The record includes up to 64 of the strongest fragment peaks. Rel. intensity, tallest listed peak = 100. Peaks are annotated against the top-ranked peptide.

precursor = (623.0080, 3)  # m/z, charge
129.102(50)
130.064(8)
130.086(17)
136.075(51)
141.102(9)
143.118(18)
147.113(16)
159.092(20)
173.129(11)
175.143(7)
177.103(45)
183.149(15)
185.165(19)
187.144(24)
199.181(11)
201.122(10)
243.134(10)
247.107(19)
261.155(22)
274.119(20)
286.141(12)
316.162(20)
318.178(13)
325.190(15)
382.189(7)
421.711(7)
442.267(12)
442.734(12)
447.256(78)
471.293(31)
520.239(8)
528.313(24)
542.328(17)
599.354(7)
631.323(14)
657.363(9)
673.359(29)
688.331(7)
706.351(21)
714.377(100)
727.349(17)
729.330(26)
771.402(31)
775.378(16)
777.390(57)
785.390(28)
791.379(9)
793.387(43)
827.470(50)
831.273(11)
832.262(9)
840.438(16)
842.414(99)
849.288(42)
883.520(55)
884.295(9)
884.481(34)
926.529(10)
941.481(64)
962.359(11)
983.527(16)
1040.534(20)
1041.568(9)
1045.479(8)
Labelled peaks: y1-H2O = 129.102, y1-NH3 = 130.086, y1 = 147.113, immonium W = 159.092, y2 = 261.155, int(LGD) = 286.141, b8^2 = 421.711, y4 = 471.293, y5 = 542.328, y7 = 714.377, b7 = 729.330, b8 = 842.414, y9 = 926.529, b9 = 941.481
Putative peptide: KAGD[+57.0215]WGGIVVLGDAPINK
ID confidence: weak, 60%
Alternative assignments: none found

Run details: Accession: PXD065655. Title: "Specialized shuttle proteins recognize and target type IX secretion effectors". The sample is from Flavobacterium johnsoniae. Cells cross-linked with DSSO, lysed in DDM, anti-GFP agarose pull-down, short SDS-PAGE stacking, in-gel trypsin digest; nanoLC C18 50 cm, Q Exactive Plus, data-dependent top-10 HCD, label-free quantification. Sample conditions: strain: CJ1827 (streptomycin-resistant derivative of ATCC 17061); material: cell lysate; medium: Casitone Yeast Extract (CYE); extract: anti-GFP co-immunoprecipitation after DSSO cross-linking. Digest: trypsin. Run on Q Exactive Plus. These are deconvoluted peaks, so an ion of higher charge, the precursor included, can appear at its 1+ m/z.